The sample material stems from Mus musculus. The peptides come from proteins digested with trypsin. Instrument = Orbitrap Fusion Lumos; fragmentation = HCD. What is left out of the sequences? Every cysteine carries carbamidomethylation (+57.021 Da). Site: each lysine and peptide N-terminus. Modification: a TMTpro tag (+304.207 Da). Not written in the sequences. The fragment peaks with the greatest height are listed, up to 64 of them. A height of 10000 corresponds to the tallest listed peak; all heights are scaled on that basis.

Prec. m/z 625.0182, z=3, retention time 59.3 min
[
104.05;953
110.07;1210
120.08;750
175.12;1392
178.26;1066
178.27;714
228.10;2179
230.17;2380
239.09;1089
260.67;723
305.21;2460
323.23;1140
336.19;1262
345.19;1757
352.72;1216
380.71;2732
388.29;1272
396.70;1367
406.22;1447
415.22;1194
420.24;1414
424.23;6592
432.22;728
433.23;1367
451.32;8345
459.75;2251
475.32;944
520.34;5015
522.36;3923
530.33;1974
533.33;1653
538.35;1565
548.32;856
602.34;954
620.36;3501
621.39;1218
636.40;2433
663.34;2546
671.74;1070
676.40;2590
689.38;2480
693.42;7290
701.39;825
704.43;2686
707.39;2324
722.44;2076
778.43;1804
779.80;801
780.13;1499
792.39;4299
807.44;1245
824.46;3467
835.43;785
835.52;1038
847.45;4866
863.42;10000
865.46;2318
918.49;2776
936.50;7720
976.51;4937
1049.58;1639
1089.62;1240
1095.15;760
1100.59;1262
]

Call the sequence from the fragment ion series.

Taking the precursor at m/z 625.0182 with its charge of 3+, we get a neutral mass of 1872.033 Da.

Stepping through the y ions from the C-terminus, beginning from water plus a proton (19.018):
y1 451.32: +432.30 = K(+304.21)
y2 522.36: +71.04 = A
y3 636.40: +114.04 = N
y4 693.42: +57.02 = G
y5 824.46: +131.04 = M
The gap from the last y ion to the whole peptide (MH+) is 1048.58, which corresponds to a gap, not read here

Series: b; read from: N-terminus; start: a proton (1.007):
b1 420.24: +419.23 = D with the terminal +304.21
b2 533.33: +113.09 = L/I
b3 620.36: +87.03 = S
b4 707.39: +87.03 = S
b5 778.43: +71.04 = A
b6 865.46: +87.03 = S
b7 936.50: +71.04 = A
b8 1049.58: +113.08 = L/I

Matched peptide: DLSSASAIMGNAK. Calculated mass: 1872.027 Da. These steps cannot tell L from I.

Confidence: near certain, 99%
Peak annotations:
104.05 imm. M
305.21 intact tag
420.24 b_1
451.32 y_1
522.36 y_2
533.33 b_2
620.36 b_3
636.40 y_3
676.40 y_4-NH3
689.38 b_4-H2O
693.42 y_4
707.39 b_4
778.43 b_5
807.44 y_5-NH3
824.46 y_5
847.45 b_6-H2O
865.46 b_6
918.49 b_7-H2O
936.50 b_7
1049.58 b_8